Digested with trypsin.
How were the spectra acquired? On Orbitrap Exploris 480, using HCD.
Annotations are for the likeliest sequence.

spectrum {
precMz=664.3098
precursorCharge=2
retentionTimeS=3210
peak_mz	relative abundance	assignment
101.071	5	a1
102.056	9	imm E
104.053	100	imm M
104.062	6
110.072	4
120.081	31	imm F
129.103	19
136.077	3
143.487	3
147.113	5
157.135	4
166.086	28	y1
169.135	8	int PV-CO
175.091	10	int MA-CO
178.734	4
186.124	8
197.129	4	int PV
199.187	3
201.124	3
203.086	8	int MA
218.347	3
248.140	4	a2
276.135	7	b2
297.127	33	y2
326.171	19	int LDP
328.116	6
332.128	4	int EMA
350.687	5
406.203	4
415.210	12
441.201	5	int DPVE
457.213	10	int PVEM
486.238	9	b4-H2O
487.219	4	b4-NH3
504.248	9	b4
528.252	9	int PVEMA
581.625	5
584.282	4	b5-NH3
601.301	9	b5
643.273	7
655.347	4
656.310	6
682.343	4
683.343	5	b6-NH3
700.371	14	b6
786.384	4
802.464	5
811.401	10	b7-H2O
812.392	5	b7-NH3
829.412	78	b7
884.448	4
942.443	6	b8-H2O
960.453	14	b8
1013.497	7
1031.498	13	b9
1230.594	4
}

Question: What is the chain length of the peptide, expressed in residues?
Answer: Residue count: 11.

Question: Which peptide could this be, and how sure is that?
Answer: QFLDPVEMAMF 99%

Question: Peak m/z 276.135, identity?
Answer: The ion b2 gives the peak at m/z 276.135; it corresponds to the first 2 residues (QF), charge 1+.

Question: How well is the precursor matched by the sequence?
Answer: The error is +4.7 ppm relative to the theoretical m/z of 664.3067.

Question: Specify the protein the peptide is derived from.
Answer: F420-dependent methylenetetrahydromethanopterin dehydrogenase (mtd, Q6M099, Methanococcus maripaludis), residues 126 to 136.